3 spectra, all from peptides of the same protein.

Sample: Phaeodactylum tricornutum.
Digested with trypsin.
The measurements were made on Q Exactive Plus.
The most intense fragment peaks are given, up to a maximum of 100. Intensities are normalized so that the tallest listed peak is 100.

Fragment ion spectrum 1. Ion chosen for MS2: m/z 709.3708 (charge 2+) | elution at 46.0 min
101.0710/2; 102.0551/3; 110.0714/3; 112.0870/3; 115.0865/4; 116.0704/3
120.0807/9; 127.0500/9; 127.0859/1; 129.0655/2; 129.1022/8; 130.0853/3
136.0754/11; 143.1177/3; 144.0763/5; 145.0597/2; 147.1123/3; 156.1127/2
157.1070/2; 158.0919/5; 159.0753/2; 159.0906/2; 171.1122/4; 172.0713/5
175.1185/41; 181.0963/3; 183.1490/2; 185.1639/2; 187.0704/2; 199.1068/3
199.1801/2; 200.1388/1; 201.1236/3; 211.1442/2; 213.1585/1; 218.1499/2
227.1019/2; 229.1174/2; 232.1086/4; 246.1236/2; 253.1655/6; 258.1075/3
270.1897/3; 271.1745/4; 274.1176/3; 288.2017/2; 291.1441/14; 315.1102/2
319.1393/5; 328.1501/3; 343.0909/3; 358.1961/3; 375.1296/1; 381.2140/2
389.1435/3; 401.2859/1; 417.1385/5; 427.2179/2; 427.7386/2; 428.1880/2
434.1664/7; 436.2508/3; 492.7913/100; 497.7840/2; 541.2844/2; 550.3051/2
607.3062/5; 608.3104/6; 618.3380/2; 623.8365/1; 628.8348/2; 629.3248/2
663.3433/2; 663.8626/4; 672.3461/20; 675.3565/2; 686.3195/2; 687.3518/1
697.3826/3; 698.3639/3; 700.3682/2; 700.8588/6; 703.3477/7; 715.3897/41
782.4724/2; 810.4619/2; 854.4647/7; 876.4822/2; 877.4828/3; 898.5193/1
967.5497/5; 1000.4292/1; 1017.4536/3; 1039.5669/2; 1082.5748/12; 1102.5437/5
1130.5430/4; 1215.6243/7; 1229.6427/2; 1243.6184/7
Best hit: (cam)-NFDLRPGC(cam)IIR
ID confidence: very likely, 85%
Peak labels:
112.0870	imm(R-17)
120.0807	imm(F)
144.0763	a1
157.1070	y1-18
158.0919	y1-17
172.0713	b1
175.1185	y1
201.1236	internal DL-28
229.1174	internal DL
270.1897	y2-18
271.1745	y2-17
288.2017	y2
291.1441	a2
315.1102	internal PGC(cam)
319.1393	b2
358.1961	y6^2
401.2859	y3
417.1385	b3-17
427.7386	y7-17^2
434.1664	b3
436.2508	y7^2
492.7913	y8^2
550.3051	y9^2
618.3380	y5
623.8365	y10^2
675.3565	a5
686.3195	b5-17
698.3639	y6-17
700.3682	prec-18^2
700.8588	prec-17^2
703.3477	b5
715.3897	y6
854.4647	y7-17
967.5497	y8-17
1000.4292	b8-17
1017.4536	b8
1082.5748	y9-17
1102.5437	a9
1130.5430	b9
1215.6243	a10
1229.6427	y10-17
1243.6184	b10

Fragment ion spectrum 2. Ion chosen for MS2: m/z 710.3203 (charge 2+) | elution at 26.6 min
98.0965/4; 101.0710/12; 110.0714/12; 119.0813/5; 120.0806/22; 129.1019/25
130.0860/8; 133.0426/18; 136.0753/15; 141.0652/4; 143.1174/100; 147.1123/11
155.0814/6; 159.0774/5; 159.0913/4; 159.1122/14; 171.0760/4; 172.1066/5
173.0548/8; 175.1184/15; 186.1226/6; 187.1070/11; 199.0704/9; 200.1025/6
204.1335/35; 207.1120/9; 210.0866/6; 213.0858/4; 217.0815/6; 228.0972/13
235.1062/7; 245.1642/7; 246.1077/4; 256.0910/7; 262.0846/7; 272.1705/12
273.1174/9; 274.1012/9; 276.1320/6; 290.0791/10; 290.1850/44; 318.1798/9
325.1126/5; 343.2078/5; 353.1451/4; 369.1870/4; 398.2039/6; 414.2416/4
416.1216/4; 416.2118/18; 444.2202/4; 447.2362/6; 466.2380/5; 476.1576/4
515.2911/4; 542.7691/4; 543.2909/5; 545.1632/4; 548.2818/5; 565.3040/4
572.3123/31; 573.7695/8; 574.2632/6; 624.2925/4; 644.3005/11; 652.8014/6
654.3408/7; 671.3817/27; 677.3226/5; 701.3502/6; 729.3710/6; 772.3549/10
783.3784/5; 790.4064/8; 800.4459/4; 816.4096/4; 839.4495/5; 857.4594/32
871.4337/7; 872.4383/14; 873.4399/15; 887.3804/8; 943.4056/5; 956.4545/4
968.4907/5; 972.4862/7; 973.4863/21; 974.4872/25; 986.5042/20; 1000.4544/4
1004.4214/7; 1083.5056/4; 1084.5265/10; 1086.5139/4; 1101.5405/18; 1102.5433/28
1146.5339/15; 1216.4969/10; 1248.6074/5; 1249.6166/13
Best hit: N(deam)GTC(cam)EWVRPDGK
ID confidence: near certain, 99%
Peak labels:
129.1019	y1-18
130.0860	y1-17
133.0426	imm(C(cam))
147.1123	y1
159.0913	imm(W)
173.0548	b2
186.1226	y2-18
187.1070	y2-17
204.1335	y2
246.1077	a3
256.0910	b3-18
274.1012	b3
369.1870	internal RPD
398.2039	y4-18
416.1216	b4-18
416.2118	y4
476.1576	internal C(cam)EW
545.1632	b5-18
572.3123	y5
573.7695	y9^2
624.2925	y10^2
652.8014	y11^2
671.3817	y6
839.4495	y7-18
857.4594	y7
968.4907	y8-18
986.5042	y8
1004.4214	b8
1146.5339	y9
1216.4969	b10

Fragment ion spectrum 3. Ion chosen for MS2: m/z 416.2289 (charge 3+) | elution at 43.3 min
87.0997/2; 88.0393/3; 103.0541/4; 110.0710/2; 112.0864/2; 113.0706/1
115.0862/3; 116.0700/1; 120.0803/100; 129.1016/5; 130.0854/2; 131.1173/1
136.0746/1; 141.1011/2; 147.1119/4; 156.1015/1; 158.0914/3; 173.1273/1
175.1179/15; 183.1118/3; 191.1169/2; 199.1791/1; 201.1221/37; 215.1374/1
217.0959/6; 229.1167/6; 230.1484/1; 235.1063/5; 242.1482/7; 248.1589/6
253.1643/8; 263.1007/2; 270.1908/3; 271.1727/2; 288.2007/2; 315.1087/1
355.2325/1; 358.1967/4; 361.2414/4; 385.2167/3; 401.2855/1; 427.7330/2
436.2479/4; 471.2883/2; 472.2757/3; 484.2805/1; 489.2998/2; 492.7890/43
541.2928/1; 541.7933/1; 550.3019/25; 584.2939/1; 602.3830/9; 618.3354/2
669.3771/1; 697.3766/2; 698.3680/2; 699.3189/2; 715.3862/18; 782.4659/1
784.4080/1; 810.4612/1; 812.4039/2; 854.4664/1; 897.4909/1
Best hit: FDLRPGC(cam)IIR
ID confidence: near certain, 99%
Peak labels:
88.0393	imm(D)
112.0864	imm(R-17)
120.0803	imm(F)
158.0914	y1-17
175.1179	y1
201.1221	internal DL-28
229.1167	internal DL
235.1063	a2
263.1007	b2
270.1908	y2-18
271.1727	y2-17
288.2007	y2
315.1087	internal PGC(cam)
358.1967	y6^2
385.2167	internal DLR
401.2855	y3
427.7330	y7-17^2
436.2479	y7^2
484.2805	y8-17^2
492.7890	y8^2
541.2928	y9-18^2
541.7933	y9-17^2
550.3019	y9^2
618.3354	y5
715.3862	y6
854.4664	y7-17

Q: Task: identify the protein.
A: S-adenosylmethionine synthase (PHATRDRAFT_bd913, B7S466).

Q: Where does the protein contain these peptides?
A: NGTCEWVRPDGK (157-168), NFDLRPGCIIR (341-351), FDLRPGCIIR (342-351).

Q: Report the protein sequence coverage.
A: 6% coverage, from 23 of 386 residues.